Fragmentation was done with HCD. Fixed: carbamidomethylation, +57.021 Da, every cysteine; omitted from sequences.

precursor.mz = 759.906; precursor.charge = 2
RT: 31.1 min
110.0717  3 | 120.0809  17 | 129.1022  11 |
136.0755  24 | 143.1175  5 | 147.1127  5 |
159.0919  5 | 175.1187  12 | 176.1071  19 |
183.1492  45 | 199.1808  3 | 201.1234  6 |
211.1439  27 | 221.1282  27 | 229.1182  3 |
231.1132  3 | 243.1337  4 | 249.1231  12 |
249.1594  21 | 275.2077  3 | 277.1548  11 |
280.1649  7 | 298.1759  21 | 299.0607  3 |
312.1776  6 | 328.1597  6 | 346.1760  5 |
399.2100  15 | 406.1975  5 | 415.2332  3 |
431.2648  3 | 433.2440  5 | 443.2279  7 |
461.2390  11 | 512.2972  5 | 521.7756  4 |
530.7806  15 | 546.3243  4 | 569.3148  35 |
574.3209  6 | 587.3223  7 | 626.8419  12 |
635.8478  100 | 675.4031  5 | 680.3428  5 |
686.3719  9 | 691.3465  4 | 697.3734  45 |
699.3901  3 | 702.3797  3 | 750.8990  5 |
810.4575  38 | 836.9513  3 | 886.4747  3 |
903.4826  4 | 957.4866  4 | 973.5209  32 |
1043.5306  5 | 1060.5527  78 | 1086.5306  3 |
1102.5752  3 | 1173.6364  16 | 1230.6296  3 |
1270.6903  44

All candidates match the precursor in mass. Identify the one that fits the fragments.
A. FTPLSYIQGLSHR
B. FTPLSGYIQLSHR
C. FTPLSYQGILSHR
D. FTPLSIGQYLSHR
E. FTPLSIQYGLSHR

A, which is FTPLSYIQGLSHR.

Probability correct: 0.99
Fragment matches: y11^2 635.85; y9 1060.55; y6 697.37; internal PL-CO 183.15; y11 1270.69; y7 810.46; y5 569.31; y8 973.52; a2 221.13; internal PL 211.14; Imm-Y 136.08; internal YI-CO 249.16; internal PLS 298.18; Imm-F 120.08; y10 1173.64; y3 399.21; y9^2 530.78; b2 249.12; y1 175.12; y11-H2O^2 626.84; internal PLSY 461.24; internal YI 277.15; y12^2 686.37; internal PLS-H2O 280.16; y10^2 587.32; y2 312.18; internal PLSYI 574.32; internal LS 201.12; y4 512.30; parent-H2O^2 750.90; y6-NH3 680.34; y9-NH3 1043.53; b3 346.18; b6-H2O 691.35; y9-H2O^2 521.78; Imm-H 110.07; b2-H2O 231.11; internal PLSYIQ 702.38